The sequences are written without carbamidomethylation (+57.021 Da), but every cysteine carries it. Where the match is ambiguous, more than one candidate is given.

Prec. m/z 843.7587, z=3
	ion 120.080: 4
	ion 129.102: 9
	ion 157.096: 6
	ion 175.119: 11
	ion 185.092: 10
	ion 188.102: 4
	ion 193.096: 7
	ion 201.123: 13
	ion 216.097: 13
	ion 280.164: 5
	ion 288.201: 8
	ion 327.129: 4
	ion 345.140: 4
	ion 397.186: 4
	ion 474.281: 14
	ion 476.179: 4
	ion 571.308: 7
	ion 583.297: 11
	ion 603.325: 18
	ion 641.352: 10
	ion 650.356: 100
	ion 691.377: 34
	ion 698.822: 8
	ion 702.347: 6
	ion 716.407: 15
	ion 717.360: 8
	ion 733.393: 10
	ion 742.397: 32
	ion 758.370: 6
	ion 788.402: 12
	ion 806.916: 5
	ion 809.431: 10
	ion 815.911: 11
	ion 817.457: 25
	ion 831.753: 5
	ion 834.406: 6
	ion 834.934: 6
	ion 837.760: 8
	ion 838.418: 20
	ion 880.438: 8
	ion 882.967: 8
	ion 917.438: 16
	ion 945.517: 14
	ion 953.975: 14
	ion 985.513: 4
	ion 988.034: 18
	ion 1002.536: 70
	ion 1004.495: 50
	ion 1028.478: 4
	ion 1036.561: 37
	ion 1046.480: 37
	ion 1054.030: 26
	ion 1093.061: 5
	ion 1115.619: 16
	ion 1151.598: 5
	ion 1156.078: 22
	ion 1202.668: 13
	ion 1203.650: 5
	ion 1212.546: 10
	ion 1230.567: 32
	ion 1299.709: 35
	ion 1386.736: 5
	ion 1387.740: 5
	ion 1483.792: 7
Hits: {"NTEMKIAEEPSPSLGQTLEWLR": 0.99}
Error: -1.5 ppm; Share of listed intensity explained: 63%; Neutral mass: 2528.254 Da
Peak labels:
y1 175.119
y2 288.201
y3 474.281
y4 603.325
y5 716.407
y6 817.457
y7 945.517
y8 1002.536
y9 1115.619
y11 1299.709
y11(2+) 650.356
y12 1386.736
y13 1483.792
y13(2+) 742.397
y14(2+) 806.916
y19(2+) 1093.061
b2 216.097
b3 345.140
b4 476.179
b6 717.360
b7 788.402
b8 917.438
b9 1046.480
b11 1230.567
y8-NH3 985.513
y11-H2O(2+) 641.352
y13-H2O(2+) 733.393
b3-H2O 327.129
b9-H2O 1028.478
b11-H2O 1212.546
b13-H2O(2+) 698.822
a2 188.102
precursor-H2O(3+) 837.760
int. PS-CO 157.096
int. PS 185.092
int. SL 201.123
y12+i 1387.740

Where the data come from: How were the ions fragmented? By HCD. Material: synthetic peptides.